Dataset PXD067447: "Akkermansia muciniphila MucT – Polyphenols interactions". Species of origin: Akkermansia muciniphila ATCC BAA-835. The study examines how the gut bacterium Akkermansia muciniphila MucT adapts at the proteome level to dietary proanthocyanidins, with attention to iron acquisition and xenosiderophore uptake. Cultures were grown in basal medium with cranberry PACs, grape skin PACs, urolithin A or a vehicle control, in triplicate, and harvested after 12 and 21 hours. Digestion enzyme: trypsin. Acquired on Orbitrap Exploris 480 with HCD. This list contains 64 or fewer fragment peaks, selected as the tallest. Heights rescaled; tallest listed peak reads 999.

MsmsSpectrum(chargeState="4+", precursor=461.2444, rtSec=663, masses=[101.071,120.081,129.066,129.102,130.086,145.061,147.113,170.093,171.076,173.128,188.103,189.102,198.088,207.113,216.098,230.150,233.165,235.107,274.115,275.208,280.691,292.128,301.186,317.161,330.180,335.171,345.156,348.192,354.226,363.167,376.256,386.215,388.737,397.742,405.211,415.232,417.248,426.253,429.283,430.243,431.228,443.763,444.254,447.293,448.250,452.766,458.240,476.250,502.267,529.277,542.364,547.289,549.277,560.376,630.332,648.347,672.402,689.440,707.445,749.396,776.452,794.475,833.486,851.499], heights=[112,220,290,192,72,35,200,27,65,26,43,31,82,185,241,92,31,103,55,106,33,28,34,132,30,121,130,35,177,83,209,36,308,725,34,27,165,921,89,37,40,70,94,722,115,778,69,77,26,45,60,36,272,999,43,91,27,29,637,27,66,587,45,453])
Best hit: KKKPPMEDSAAPFPNGK
Est. probability: 90%
PTMs: none | Chemical formula: C82H132N22O24S | Mass error: -1.1 ppm | Intensity explained: 7% | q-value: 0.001 | Taxon: Akkermansia muciniphila | Precursor neutral mass: 1840.948 Da | Residues whose order the peaks leave open: K3-A11, P12-F13, P14-G16
Explained peaks:
120.081: immonium F
129.102: b2^2
130.086: y1-17
147.113: y1
233.165: b4-17^2
330.180: y6^2
415.232: y4
Apparently also in the isolation window: AGSFLATKK/2 at m/z 461.77, with b2 129.066, b3 216.098, y2 275.208, b4 363.167, y3 376.256, y4 447.293, b5 476.250, b6 547.289, y5 560.376, y6 707.445, y7 794.475, y8 851.499